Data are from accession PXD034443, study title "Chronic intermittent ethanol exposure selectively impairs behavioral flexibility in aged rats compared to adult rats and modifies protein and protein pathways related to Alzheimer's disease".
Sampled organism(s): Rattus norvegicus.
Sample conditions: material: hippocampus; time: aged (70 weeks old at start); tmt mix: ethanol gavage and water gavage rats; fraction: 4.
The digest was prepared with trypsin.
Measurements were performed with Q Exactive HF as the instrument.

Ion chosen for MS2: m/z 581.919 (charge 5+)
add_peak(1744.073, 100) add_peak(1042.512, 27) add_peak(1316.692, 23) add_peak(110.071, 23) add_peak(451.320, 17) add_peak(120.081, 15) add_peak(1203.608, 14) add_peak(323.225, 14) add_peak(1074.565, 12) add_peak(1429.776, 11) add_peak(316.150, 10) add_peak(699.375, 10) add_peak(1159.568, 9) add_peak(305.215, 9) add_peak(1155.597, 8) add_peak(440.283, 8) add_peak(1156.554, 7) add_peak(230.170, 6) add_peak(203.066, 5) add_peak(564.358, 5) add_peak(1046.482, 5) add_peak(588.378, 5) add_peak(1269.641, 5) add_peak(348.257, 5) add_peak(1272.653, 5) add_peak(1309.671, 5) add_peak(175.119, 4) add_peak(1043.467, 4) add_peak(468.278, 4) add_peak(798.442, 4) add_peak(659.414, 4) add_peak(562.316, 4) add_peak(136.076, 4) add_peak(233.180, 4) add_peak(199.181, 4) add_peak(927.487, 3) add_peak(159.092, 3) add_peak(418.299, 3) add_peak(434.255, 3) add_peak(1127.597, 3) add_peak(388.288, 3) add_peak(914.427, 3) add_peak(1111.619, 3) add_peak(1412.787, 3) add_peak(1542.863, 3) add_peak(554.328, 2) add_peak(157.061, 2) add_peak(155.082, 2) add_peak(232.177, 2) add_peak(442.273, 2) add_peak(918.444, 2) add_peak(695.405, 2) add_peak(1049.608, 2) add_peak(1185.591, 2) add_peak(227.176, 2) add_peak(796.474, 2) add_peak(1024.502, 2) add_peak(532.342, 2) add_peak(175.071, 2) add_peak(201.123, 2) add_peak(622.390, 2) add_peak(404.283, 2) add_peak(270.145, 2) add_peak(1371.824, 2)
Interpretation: [+304.2071]-AADHVEDLPGALSTLSDLHAHK[+304.2071]
Confidence: firm
PTMs: a TMTpro tag on the N-terminus and a TMTpro tag on K22 | Molecular formula: C115[13C]14H207N31[15N]4O40 | Calculated monoisotopic mass: 2904.5591 Da | Matched intensity: 31% | Cleavages seen: 13 of 21 | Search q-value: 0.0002 | Measured neutral mass: 2904.559 Da | Order not fixed by the main ion series: A1-D3, P9-G10, A11-L12, S13-L15, S16-L18
Fragment annotation: 110.071 (imm H); 305.215 (tag ion); 316.150 (int(LSD)); 348.257 (a1); 451.320 (y1); 562.316 (b3); 588.378 (y2); 659.414 (y3); 699.375 (b4); 796.474 (y4); 798.442 (b5); 927.487 (b6); 1024.502 (b7-H2O); 1042.512 (b7); 1111.619 (y7); 1127.597 (a8); 1155.597 (b8); 1309.671 (b10); 1412.787 (y10)